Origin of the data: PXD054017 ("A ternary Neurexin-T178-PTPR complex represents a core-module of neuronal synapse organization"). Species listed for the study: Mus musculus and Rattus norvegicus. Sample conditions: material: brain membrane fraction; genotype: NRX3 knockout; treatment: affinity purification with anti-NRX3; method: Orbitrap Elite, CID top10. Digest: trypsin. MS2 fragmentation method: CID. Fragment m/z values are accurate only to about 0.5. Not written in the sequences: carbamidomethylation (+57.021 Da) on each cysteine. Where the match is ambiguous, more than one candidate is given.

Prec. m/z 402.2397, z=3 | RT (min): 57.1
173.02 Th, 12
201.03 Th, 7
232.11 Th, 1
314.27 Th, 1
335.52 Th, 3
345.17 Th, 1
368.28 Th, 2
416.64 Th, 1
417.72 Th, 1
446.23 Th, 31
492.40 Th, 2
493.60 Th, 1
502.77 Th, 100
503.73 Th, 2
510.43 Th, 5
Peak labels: 446.23 y8^2 | 502.77 y9^2 +I | 335.52 y9^3 | 201.03 b2 +SL | 173.02 a2 or y3^2
Peptide: SLIGVDKFLGR (confidence 99%)
PTMs: none
Calculated monoisotopic mass: 1203.6976 Da
Intensity explained: 90%
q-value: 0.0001
Observed mass: 1203.697 Da